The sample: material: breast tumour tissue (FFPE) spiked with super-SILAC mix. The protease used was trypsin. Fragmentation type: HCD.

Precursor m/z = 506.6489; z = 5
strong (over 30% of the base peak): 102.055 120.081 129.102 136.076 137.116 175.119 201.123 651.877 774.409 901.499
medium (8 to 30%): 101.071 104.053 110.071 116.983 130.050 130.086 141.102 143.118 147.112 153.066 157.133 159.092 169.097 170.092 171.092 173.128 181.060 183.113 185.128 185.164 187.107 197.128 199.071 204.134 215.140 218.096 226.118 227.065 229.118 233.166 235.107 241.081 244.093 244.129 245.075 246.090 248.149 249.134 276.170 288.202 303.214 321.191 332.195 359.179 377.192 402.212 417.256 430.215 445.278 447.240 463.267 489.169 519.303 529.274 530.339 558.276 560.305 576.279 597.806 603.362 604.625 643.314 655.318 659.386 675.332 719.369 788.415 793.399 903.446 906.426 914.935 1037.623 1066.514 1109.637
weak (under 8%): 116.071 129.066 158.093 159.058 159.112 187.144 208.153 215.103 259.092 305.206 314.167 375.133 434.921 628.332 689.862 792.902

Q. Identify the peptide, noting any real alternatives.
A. NMQDLVEDFKN[+0.9840]KYEDEINKR 99%

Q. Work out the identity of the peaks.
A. y1 at 175.12; y2 at 303.21; y3 at 417.26; y4 at 530.34; y5 at 659.39; y6 at 774.41; y7 at 903.45; y8 at 1066.51; y9++ at 597.81; y10++ at 655.32; y11++ at 719.37; y12++ at 792.90; y14++ at 914.94; y15+++ at 643.31; b2 at 246.09; b4 at 489.17; y1-NH3 at 158.09; y5-H2O++ at 321.19; y14-NH3++ at 906.43; a2 at 218.10; int MQD at 375.13; Q immonium at 101.07; E immonium at 102.06; M immonium at 104.05; F immonium at 120.08; Y immonium at 136.08

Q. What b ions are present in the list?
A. b2 and b4.

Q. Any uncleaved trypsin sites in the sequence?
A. 3, located after K10, K12 and K19.